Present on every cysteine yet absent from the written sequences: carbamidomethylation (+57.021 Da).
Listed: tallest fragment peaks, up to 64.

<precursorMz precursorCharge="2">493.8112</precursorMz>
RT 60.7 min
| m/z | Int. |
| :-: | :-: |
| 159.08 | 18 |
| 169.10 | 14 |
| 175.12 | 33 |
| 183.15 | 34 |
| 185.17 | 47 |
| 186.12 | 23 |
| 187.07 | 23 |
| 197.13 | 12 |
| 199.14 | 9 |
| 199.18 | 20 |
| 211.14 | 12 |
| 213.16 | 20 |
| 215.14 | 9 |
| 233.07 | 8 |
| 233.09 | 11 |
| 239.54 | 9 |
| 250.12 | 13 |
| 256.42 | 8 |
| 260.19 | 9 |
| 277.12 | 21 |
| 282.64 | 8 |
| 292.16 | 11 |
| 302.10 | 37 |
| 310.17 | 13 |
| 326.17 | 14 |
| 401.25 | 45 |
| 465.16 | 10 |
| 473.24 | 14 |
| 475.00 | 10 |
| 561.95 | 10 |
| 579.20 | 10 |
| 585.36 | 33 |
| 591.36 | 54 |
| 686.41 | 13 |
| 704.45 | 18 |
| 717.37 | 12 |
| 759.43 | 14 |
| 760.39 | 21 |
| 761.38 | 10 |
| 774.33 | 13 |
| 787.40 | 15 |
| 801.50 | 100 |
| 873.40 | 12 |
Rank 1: GKPIGIVFR (prob. 98%)
Theoretical neutral mass: 985.6073 Da
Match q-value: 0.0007
Neutral mass: 985.608 Da
Order not fixed by the main ion series: G1-K2, G5-F8
Peak assignments:
801.50 → y_7
591.36 → y_5
401.25 → y_7++
175.12 → y_1
186.12 → b_2
704.45 → y_6
169.10 → b_2-NH3

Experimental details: Sample from Aquifex aeolicus. Experimental condition: strain: VF5; material: cells; medium: SME mineral medium with H2/CO2 and thiosulfate; time: late exponential phase; extract: soluble fraction. Cleaved with trypsin. The mass spectrometer used was Q Exactive, with HCD as the fragmentation method.